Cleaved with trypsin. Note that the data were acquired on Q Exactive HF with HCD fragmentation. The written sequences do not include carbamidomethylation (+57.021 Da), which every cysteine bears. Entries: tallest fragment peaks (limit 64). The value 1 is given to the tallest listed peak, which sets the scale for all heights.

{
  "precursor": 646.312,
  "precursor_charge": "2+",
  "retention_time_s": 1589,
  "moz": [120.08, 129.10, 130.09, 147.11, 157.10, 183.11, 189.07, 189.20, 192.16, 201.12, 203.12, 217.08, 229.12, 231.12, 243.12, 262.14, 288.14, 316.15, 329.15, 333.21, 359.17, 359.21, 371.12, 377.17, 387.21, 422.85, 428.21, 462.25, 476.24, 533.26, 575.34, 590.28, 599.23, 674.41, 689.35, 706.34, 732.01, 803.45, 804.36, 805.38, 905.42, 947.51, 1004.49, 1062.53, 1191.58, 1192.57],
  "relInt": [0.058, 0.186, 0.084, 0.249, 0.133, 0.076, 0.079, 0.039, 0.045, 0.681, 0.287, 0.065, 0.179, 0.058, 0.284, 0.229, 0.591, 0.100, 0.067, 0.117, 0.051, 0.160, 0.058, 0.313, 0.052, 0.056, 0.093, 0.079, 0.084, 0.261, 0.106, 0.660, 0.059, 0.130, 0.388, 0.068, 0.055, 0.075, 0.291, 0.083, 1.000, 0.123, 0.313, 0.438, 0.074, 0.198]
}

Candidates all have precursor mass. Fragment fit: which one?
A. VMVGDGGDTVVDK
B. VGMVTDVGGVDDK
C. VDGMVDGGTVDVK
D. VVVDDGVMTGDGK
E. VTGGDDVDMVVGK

Answer: B
Matched fragment ions of the b and y series: 6 for A, 14 for B, 2 for C, 2 for D and 3 for E.

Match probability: 99%
Assigned peaks: 129.10 a2; 130.09 y1-NH3; 147.11 y1; 157.10 b2; 183.11 int. VT-H2O; 189.07 int. GM; 201.12 int. VT; 203.12 int. MV-CO; 217.08 int. TD; 231.12 int. MV; 262.14 y2; 288.14 b3; 316.15 int. VTD; 329.15 int. DVGG; 359.21 a4; 377.17 y3; 387.21 b4; 476.24 y4; 533.26 y5; 590.28 y6; 689.35 y7; 804.36 y8; 905.42 y9; 1004.49 y10; 1192.57 y12